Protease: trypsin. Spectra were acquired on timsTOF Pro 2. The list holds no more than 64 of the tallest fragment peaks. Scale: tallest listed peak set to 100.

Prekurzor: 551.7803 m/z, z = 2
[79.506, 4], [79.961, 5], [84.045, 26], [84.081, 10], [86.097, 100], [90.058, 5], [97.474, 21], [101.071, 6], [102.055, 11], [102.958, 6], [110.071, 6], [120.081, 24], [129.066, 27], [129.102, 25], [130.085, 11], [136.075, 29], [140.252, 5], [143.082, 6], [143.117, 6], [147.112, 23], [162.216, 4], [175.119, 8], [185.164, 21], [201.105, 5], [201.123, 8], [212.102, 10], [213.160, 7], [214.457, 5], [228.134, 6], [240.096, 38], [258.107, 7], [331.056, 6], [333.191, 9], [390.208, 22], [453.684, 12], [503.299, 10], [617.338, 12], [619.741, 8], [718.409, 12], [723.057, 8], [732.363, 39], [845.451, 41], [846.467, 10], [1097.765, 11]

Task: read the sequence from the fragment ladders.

The precursor ion at m/z 551.7803 carries charge 2+, so its neutral mass is 1101.546 Da.

In the y series, reading runs from the C-terminus and begins at water plus a proton (19.018):
y1 147.112: +128.094 = K
y2 333.191: +186.079 = W
y3 390.208: +57.017 = G
y4 503.299: +113.091 = L/I
y5 617.338: +114.039 = N
y6 732.363: +115.025 = D
y7 845.451: +113.088 = L/I
How far from the last y ion to MH+? 257.10 = perhaps A + W, or C(+57.02) + P, or E + Q (order unknown)

So far the sequence reads <257.10>LDNLGWK, with masses in place of the unread parts. Read L as L or I.

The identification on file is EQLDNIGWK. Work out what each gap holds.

257.10: EQ, 257.101 by calculation
Total: 1101.545 Da calculated, 1101.546 Da from the precursor.

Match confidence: 0.99
Labelled peaks:
147.112,y1
333.191,y2
390.208,y3
503.299,y4
617.338,y5
732.363,y6
845.451,y7
258.107,b2
129.102,y1-H2O
130.085,y1-NH3
240.096,b2-H2O
102.055,a1
228.134,NI internal
84.045,imm(E-H2O)
84.081,imm(K-NH3)
86.097,imm(L/I)
101.071,imm(Q)